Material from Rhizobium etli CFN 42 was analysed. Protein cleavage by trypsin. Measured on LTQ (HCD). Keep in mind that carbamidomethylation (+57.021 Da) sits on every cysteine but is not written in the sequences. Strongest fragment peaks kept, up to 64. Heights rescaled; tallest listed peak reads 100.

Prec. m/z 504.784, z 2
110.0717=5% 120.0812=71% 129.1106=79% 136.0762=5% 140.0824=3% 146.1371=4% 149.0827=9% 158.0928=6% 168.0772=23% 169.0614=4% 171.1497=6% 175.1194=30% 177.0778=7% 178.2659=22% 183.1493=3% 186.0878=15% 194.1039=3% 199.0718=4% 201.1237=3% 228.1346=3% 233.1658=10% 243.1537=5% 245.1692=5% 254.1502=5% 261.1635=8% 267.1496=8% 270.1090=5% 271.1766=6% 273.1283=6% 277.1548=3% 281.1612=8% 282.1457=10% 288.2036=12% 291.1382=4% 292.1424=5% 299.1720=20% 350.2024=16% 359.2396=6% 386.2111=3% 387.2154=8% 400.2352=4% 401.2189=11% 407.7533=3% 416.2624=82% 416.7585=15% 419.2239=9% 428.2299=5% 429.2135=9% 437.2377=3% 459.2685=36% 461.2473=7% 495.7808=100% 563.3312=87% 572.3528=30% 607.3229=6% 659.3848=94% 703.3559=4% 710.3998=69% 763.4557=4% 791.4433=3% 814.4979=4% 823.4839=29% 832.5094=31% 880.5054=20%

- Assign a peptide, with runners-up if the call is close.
  QGLFFGAIR - 0.99

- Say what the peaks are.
  m/z 495.7808: prec-H2O++
m/z 563.3312: y5+
m/z 416.2624: y4+
m/z 120.0812: imm F
m/z 710.3998: y6+
m/z 175.1194: y1+
m/z 823.4839: y7+
m/z 168.0772: b2-H2O+
m/z 299.1720: b3+
m/z 880.5054: y8+
m/z 186.0878: b2+
m/z 288.2036: y2+
m/z 282.1457: b3-NH3+
m/z 429.2135: b4-NH3+
m/z 281.1612: b3-H2O+
m/z 271.1766: a3+
m/z 158.0928: a2+
m/z 359.2396: y3+
m/z 428.2299: b4-H2O+
m/z 169.0614: b2-NH3+
m/z 703.3559: b7-H2O+